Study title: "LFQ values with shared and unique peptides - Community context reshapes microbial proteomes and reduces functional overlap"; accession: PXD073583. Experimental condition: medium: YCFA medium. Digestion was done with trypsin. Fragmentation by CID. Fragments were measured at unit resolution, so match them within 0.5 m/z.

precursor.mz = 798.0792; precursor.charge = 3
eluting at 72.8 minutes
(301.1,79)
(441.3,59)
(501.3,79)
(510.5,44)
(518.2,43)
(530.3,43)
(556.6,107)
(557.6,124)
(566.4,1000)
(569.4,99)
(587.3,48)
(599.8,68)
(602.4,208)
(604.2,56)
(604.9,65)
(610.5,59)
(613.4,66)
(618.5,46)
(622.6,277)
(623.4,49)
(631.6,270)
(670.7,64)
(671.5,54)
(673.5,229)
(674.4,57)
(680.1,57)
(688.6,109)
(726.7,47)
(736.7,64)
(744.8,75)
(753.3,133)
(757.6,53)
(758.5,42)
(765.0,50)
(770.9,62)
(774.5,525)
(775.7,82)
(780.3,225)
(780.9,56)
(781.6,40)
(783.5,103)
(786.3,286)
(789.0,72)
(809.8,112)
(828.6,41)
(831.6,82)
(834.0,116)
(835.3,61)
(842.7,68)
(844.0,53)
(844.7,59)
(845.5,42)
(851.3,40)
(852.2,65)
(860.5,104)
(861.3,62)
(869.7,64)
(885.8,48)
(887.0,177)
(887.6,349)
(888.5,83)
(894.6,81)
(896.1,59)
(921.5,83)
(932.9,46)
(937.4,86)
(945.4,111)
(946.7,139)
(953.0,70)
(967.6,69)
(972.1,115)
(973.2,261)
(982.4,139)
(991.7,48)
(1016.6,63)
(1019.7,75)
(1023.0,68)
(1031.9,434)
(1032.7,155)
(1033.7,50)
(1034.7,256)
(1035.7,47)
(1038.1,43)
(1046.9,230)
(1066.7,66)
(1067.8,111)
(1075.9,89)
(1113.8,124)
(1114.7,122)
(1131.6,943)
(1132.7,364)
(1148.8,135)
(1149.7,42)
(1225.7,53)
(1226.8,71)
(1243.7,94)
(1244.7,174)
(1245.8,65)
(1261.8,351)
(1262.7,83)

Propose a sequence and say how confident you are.
ELSSSTTTNINLPFITATAEGPK [99%]

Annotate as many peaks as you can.
501.3 [y5+], 602.4 [y6+], 673.5 [y7+], 774.5 [y8+], 887.6 [y9+], 1034.7 [y10+], 1131.6 [y11+], 566.4 [y11++], 736.7 [y14++], 894.6 [y17++], 945.4 [y18++], 1031.9 [y20++], 1075.9 [y21++], 921.5 [b9+], 1148.8 [b11+], 1261.8 [b12+], 631.6 [b12++], 753.3 [b14++], 860.5 [b16++], 896.1 [b17++], 946.7 [b18++], 982.4 [b19++], 1046.9 [b20++], 557.6 [y11-H2O++], 587.3 [b6-H2O+], 1243.7 [b12-H2O+], 622.6 [b12-H2O++], 973.2 [b19-H2O++], 1244.7 [y12+ or b12-NH3+], 674.4 [y7+ 13C], 775.7 [y8+ 13C], 888.5 [y9+ 13C], 1035.7 [y10+ 13C], 1132.7 [y11+ 13C], 1149.7 [b11+ 13C], 1262.7 [b12+ 13C]

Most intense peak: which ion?
The peak at m/z 566.4 is the ion y11++, which here means the last 11 residues (PFITATAEGPK), charge 2+.

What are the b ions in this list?
b9, b11, b12, b14, b16, b17, b18, b19 and b20.